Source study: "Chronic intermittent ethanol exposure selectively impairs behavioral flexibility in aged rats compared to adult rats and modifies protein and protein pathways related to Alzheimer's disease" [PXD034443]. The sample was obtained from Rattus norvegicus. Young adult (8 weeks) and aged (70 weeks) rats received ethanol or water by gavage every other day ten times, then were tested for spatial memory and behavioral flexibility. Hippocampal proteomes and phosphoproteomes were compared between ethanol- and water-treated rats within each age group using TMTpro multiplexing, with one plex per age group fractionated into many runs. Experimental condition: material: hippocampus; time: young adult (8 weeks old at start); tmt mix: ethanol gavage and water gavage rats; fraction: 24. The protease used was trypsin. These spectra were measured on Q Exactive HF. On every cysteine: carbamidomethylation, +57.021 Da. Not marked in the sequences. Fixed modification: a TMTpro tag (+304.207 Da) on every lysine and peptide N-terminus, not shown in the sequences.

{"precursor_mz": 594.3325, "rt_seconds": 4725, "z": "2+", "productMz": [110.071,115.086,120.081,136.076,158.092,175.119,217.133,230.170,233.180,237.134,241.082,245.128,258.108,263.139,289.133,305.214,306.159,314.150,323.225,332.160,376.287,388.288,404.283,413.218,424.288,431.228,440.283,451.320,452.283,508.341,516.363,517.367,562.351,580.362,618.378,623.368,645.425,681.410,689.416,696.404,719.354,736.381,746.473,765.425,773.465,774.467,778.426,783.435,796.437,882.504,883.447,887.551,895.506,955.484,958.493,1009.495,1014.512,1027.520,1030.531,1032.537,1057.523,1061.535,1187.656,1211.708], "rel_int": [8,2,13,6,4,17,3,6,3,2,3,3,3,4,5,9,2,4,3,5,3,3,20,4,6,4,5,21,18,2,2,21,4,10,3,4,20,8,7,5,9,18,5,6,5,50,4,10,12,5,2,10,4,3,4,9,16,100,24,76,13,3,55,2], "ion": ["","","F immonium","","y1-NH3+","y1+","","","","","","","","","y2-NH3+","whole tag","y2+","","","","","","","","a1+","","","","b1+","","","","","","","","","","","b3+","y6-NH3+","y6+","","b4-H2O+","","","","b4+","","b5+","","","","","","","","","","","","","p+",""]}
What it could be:
1) FPFSVMR [high]
Chemical formula: C50[13C]7H87N11[15N]2O12S
Precursor error: +0.9 ppm
Matched intensity: 25%
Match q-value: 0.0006
Source protein: Rhomboid domain containing 2 (Rhbdd2, D3ZQG3)
Location: 245-251
Order taken from the database: P2-F3
Likely also present: VIQELVDTEK (3+), giving y1+ 451.320, b2+ 517.367, y2+ 580.362, b3+ 645.425, y3+ 681.410, b4+ 774.467, y4+ 796.437, b5+ 887.551, y5+ 895.506